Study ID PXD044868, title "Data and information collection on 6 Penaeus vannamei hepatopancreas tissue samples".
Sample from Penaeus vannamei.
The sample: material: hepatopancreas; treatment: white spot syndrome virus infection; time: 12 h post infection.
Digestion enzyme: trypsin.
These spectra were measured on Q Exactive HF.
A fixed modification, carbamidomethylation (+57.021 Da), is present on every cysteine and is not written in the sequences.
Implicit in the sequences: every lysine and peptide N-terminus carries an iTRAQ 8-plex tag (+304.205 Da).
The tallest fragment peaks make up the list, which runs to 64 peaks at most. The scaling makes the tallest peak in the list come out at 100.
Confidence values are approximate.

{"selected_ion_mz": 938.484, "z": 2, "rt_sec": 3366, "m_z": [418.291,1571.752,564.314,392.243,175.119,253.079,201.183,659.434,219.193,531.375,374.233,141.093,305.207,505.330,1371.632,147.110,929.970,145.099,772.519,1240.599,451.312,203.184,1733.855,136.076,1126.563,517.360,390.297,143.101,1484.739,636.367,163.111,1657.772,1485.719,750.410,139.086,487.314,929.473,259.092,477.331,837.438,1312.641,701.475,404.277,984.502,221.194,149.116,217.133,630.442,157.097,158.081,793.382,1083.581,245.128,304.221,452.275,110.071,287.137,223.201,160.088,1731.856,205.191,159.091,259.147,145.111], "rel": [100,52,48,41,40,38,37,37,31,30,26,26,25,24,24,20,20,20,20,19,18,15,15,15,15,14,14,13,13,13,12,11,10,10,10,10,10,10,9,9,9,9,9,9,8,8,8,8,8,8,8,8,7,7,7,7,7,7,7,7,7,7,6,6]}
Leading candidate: SIMNSFVNDIFER
Estimated probability: 0.99
Alternative assignments: none
Elemental formula: C76[13C]7H130N21[15N]O25S
Bonds covered: 9 of 12
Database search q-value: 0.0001
Neutral mass: 1874.953 Da
Stretches of unproven order: N8-D9, I10-E12
Marked peaks:
175.119 y1
287.137 y2-NH3
392.243 b1
477.331 a2
487.314 b2-H2O
505.330 b2
564.314 y4
636.367 b3
750.410 b4
793.382 y6
837.438 b5
929.473 precursor-H2O++
929.970 precursor-NH3++
984.502 b6
1083.581 b7
1126.563 y9
1240.599 y10
1312.641 b9
1371.632 y11
1484.739 y12